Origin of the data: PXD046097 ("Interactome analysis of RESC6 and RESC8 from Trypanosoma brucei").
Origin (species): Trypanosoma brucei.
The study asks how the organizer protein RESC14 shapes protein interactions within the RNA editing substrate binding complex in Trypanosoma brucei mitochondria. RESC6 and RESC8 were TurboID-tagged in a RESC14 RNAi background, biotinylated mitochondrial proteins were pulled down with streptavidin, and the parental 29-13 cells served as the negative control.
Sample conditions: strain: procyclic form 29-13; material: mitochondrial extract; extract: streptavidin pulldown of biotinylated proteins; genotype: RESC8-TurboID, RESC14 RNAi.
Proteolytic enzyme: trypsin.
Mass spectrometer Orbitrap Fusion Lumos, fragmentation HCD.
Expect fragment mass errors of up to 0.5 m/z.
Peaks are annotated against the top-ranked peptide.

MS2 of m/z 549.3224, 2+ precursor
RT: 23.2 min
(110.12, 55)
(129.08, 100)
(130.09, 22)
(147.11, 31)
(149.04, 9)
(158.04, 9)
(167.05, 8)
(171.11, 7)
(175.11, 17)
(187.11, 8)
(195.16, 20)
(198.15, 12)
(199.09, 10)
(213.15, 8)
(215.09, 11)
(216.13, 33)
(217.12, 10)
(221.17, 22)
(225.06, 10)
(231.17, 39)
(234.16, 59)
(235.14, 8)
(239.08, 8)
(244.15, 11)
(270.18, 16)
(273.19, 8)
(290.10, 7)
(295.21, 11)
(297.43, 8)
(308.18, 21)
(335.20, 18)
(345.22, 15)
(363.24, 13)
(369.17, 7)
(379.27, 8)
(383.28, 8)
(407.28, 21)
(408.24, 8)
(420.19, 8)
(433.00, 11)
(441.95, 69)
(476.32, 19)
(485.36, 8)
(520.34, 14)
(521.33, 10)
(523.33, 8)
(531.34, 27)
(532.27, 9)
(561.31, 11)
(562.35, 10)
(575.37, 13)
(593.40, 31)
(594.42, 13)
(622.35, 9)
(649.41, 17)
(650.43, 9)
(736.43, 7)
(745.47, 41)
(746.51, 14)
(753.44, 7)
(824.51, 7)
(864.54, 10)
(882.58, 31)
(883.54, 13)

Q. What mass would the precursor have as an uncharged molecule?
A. 1096.630 Da. Working: subtract the proton mass 1.00728 from the m/z, then multiply by 2.

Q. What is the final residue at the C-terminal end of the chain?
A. Lysine (K).

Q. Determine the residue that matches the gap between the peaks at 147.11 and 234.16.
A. The spacing comes out at 87.05. That corresponds to serine (S), residue mass 87.03.

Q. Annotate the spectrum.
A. 147.11 [y1 +K] | 234.16 [y2 +S] | 363.24 [y3 +E] | 476.32 [y4 +L] | 575.37 [y5 +V] | 745.47 [y7 +GI] | 882.58 [y8 +H] | 441.95 [y8^2] | 216.13 [b2 +SK] | 523.33 [b5 +HGI] | 622.35 [b6 +V] | 864.54 [b8 +LE] | 129.08 [y1-H2O] | 198.15 [b2-H2O] | 335.20 [b3-H2O] | 433.00 [b8^2 or y8-H2O^2] | 110.12 [immonium H] | 746.51 [y7+i] | 883.54 [y8+i]

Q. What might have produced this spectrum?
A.
#1 SKHGIVLESK - confident

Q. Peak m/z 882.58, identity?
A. m/z 882.58 corresponds to y8, i.e. the last 8 residues (HGIVLESK), charge 1+.